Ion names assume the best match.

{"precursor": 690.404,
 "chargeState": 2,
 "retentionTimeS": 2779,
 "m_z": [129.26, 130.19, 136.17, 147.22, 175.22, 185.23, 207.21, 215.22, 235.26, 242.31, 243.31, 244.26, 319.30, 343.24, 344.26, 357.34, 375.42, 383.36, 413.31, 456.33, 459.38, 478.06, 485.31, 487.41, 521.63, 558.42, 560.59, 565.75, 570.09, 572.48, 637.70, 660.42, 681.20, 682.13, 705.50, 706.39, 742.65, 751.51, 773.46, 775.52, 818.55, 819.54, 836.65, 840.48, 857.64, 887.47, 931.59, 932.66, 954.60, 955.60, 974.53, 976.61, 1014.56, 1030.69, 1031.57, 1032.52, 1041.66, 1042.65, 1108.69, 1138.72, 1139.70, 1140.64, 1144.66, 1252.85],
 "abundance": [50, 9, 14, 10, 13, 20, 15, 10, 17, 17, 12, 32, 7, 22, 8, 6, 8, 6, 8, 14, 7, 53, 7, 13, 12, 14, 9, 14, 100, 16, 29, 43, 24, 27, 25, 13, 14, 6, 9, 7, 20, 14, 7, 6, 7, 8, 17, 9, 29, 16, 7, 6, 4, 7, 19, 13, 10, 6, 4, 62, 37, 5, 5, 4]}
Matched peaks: 175.22 y1, 459.38 y4, 572.48 y5, 343.24 y6^2+, 742.65 y7, 857.64 y8, 954.60 y9, 478.06 y9^2+, 1041.66 y10, 521.63 y10^2+, 1138.72 y11, 570.09 y11^2+, 242.31 b2, 215.22 y2-NH3, 840.48 y8-NH3, 955.60 y9 isotope, 1042.65 y10 isotope, 1139.70 y11 isotope
Peptide call: KLPSPDGILINGR
Match probability: 0.99
Also possible: none in contention
PTMs: none
Chemical formula: C61H106N18O18
Matched intensity: 41%
Backbone bonds with an ion: 9 of 12
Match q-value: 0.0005
Order not shown by the fragments: K1-L2, I10-G12

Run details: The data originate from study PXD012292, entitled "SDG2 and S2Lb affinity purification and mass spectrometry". Biological source: Arabidopsis thaliana. Experimental condition: material: seedlings; time: 10 days old. Proteolysis was carried out with trypsin. The instrument used was Orbitrap Fusion. Fragment m/z values are accurate only to about 0.5.